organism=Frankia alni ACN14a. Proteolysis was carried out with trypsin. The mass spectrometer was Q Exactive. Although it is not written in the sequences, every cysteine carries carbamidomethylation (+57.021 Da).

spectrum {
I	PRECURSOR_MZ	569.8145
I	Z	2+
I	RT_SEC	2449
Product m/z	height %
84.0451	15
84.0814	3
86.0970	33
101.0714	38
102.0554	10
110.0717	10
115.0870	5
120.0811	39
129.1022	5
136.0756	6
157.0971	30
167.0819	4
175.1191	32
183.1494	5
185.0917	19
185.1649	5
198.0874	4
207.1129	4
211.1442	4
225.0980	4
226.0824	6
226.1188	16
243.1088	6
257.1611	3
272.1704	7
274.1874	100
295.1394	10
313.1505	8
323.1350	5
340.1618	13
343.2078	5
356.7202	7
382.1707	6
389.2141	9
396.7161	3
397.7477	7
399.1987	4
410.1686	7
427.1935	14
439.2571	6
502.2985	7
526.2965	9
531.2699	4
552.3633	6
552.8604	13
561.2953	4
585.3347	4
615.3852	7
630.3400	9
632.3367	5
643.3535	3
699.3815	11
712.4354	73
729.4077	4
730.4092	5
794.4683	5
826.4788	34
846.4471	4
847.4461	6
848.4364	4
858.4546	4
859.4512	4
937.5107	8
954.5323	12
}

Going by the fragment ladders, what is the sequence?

The precursor's neutral mass is 1137.614 Da, given m/z 569.8145 and charge 2+.

Start at 19.018 (water plus a proton) and follow the y series from the C-terminus:
y1 175.1191: +156.1013 = R
y2 274.1874: +99.0683 = V
y3 389.2141: +115.0267 = D
y4 502.2985: +113.0844 = L/I
y5 615.3852: +113.0867 = L/I
y6 712.4354: +97.0502 = P
y7 826.4788: +114.0434 = N
y8 954.5323: +128.0535 = Q
End of the y ladder to MH+: 184.09 = tentatively P + S, order unknown

The b-ion series, read from the N-terminus, with a start of 1.007 (one proton):
b2 185.0917: +184.0844 = tentatively P + S, order unknown
b3 313.1505: +128.0588 = Q
b4 427.1935: +114.0430 = N

Partial sequence: {184.0844}QNPLLDVR. Leu and Ile weigh the same, so both are written L.

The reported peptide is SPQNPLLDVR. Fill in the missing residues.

Gap 184.0844 -> SP (184.085)
Total: 1137.614 Da calculated, 1137.614 Da from the precursor.

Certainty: secure, 99%
Fragment assignments:
175.12,y1
274.19,y2
389.21,y3
502.30,y4
615.39,y5
712.44,y6
356.72,y6^2
826.48,y7
954.53,y8
526.30,y9^2
185.09,b2
313.15,b3
427.19,b4
257.16,y2-NH3
937.51,y8-NH3
167.08,b2-H2O
295.14,b3-H2O
410.17,b4-NH3
157.10,a2
399.20,a4
561.30,precursor-NH3^2
183.15,int(PL-CO)
211.14,int(PL)
226.12,int(PQ)
243.11,int(QN)
340.16,int(PQN)
439.26,int(PLLD)
84.05,Imm-Q-NH3
86.10,Imm-L/I
101.07,Imm-Q